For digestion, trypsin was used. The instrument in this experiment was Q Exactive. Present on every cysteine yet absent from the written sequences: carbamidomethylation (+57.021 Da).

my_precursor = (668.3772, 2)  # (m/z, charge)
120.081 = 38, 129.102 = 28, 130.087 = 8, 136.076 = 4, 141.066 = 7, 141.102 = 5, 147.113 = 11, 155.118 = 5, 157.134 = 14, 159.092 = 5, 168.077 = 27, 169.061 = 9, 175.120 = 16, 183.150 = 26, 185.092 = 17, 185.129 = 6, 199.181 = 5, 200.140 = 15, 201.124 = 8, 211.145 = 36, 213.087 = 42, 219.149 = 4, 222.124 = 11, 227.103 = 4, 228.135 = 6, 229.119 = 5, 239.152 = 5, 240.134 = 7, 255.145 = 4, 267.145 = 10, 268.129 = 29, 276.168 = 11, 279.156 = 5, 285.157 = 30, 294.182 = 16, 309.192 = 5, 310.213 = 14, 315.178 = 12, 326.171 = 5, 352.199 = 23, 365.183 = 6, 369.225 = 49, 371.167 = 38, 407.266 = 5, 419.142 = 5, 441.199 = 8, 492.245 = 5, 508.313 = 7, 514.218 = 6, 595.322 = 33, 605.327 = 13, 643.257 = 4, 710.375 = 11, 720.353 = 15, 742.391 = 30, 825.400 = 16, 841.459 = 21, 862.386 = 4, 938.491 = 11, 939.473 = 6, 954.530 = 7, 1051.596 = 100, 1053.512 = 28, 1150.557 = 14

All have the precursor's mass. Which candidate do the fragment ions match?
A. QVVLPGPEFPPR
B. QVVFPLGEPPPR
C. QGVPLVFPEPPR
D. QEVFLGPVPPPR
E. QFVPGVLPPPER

Answer: C

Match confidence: near certain
Peaks accounted for: y1 = 175.120, y3 = 369.225, y5 = 595.322, y6 = 742.391, y7 = 841.459, y9 = 1051.596, b3 = 285.157, y2-NH3 = 255.145, y3-NH3 = 352.199, b2-H2O = 168.077, b2-NH3 = 169.061, b3-H2O = 267.145, b3-NH3 = 268.129, b4-NH3 = 365.183, int(PL-CO) = 183.150, int(PL) = 211.145, int(PE) = 227.103, int(VPL) = 310.213, immonium F = 120.081
Probably mixed in: IAPDLDSDTLFK, 2+, precursor 667.85. Ions: y1 = 147.113, b2 = 185.129, y2 = 294.182, y3 = 407.266, y4 = 508.313, y6 = 710.375, y7 = 825.400, y8 = 938.491, y9 = 1053.512